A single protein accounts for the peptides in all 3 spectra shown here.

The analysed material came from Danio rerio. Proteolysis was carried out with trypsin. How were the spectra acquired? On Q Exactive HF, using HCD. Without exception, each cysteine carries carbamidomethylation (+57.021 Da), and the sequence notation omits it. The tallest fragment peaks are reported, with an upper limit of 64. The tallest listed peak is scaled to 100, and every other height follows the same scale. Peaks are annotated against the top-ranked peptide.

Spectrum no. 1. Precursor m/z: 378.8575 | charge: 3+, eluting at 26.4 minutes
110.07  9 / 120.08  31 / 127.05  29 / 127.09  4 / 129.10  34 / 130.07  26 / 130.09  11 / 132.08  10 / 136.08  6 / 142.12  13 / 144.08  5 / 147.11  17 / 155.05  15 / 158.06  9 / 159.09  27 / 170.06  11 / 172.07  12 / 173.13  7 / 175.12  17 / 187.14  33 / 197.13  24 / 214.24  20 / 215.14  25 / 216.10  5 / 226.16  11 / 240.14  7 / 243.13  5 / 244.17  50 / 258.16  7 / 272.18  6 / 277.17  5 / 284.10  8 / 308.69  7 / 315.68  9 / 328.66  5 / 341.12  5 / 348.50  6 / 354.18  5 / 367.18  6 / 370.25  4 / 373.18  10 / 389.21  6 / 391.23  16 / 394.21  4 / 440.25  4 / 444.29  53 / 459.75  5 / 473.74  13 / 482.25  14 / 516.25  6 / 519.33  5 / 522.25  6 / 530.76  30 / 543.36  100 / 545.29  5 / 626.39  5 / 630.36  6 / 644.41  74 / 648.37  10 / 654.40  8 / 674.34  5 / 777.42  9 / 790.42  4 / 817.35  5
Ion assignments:
m/z 147.11: y1
m/z 244.17: y2
m/z 391.23: y3
m/z 519.33: y4
m/z 648.37: y5
m/z 777.42: y6
m/z 389.21: y6++
m/z 482.25: y7++
m/z 172.07: b2
m/z 129.10: y1-H2O
m/z 130.09: y1-NH3
m/z 226.16: y2-H2O
m/z 630.36: y5-H2O
m/z 315.68: y5-H2O++
m/z 473.74: y7-NH3++
m/z 530.76: y8-NH3++
m/z 155.05: b2-NH3
m/z 341.12: b3-NH3
m/z 144.08: a2
m/z 373.18: p-NH3+++
m/z 120.08: Imm-F
m/z 159.09: Imm-W
Proposed peptide: GNWEEKFPK
P(correct): 0.99

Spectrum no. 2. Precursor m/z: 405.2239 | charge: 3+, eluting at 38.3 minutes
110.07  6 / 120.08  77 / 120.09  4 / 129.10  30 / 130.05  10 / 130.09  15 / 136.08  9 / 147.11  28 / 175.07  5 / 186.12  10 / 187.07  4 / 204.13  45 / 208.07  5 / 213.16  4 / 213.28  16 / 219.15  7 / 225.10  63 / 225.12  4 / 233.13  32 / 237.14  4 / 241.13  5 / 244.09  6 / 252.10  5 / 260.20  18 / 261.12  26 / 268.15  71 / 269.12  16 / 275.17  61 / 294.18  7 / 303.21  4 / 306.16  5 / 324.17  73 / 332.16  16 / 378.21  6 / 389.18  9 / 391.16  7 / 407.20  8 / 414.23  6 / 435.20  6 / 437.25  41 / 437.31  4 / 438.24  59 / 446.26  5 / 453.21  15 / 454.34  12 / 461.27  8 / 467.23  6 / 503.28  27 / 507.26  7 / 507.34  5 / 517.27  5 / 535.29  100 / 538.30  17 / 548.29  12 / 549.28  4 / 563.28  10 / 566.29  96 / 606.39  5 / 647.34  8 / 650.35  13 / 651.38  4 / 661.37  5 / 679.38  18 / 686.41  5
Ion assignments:
m/z 147.11: y1
m/z 204.13: y2
m/z 275.17: y3
m/z 438.24: y4
m/z 535.29: y5
m/z 268.15: y5++
m/z 225.10: b2
m/z 324.17: b3
m/z 437.25: b4
m/z 566.29: b5
m/z 679.38: b6
m/z 129.10: y1-H2O
m/z 130.09: y1-NH3
m/z 186.12: y2-H2O
m/z 306.16: b3-H2O
m/z 548.29: b5-H2O
m/z 661.37: b6-H2O
m/z 538.30: a5
m/z 651.38: a6
m/z 213.16: internal-VL
m/z 233.13: internal-PY-CO
m/z 237.14: internal-HV
m/z 261.12: internal-PY
m/z 332.16: internal-PYA
m/z 389.18: internal-PYAG
m/z 110.07: Imm-H
m/z 136.08: Imm-Y
Proposed peptide: SHVLELPYAGK
P(correct): 0.99

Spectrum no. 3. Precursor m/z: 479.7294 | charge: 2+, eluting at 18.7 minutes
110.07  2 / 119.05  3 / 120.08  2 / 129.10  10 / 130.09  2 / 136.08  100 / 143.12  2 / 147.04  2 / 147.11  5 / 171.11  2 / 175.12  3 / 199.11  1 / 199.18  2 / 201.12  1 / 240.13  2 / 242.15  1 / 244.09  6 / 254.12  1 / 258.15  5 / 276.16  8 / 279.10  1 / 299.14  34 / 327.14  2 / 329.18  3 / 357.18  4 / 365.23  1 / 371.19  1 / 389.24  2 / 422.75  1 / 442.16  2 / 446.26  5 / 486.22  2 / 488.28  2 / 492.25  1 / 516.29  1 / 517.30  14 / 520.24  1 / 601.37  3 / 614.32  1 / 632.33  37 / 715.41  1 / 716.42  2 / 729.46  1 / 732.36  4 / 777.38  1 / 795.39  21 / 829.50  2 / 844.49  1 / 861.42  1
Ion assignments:
m/z 147.11: y1
m/z 276.16: y2
m/z 389.24: y3
m/z 446.26: y4
m/z 517.30: y5
m/z 632.33: y6
m/z 795.39: y7
m/z 327.14: b2
m/z 442.16: b3
m/z 129.10: y1-H2O
m/z 130.09: y1-NH3
m/z 258.15: y2-H2O
m/z 614.32: y6-H2O
m/z 777.38: y7-H2O
m/z 299.14: a2
m/z 143.12: internal-GL-CO
m/z 171.11: internal-GL
m/z 242.15: internal-AGL
m/z 244.09: internal-DAG
m/z 279.10: internal-YD
m/z 357.18: internal-DAGL
m/z 371.19: internal-AGLE
m/z 136.08: Imm-Y
Proposed peptide: YYDAGLEK
P(correct): 0.99

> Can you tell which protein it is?
Leukocyte elastase inhibitor (serpinb1l1, F1R9A9).

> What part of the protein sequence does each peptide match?
YYDAGLEK (116-123), GNWEEKFPK (174-182), SHVLELPYAGK (219-229).

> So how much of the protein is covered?
28 of 384 residues (7%).